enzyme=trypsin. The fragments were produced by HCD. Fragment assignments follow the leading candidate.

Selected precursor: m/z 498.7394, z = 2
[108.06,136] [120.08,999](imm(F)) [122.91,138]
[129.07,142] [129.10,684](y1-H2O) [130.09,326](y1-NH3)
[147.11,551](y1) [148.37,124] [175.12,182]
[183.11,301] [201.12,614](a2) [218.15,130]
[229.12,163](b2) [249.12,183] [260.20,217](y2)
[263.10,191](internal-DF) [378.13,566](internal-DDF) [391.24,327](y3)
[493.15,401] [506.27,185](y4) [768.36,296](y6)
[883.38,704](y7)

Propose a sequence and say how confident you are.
{"LDDFDMLK": "near certain, 99%"}

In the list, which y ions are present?
y1, y2, y3, y4, y6 and y7.

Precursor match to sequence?
m/z calculated: 498.7390. Resulting error: +0.9 ppm.

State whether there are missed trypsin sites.
No, none.

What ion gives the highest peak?
m/z: 120.08 | Ion: imm(F) | Description: the immonium ion of phenylalanine